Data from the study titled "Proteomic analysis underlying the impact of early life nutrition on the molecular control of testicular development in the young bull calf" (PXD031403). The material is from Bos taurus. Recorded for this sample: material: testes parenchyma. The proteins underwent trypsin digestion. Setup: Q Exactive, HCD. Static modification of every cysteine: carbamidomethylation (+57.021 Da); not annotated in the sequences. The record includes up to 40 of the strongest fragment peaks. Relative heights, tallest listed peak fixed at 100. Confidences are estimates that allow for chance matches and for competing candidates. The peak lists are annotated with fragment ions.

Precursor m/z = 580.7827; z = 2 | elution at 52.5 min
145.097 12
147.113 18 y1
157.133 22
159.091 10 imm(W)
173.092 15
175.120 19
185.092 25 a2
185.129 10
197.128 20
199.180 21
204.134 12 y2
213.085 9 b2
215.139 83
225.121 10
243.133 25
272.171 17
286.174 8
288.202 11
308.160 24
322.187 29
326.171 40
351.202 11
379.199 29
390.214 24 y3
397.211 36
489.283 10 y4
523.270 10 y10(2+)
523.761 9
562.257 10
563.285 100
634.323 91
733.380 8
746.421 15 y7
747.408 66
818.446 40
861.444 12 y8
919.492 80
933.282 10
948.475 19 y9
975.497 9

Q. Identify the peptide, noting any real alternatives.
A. DPSDGSIVWGK - 99%
Probable second peptide in the scan: EITALAPSTMK, charge 2, m/z 581.31; its peaks: b2 243.133, y3 379.199, y5 563.285, y6 634.323, y7 747.408, y8 818.446, y9 919.492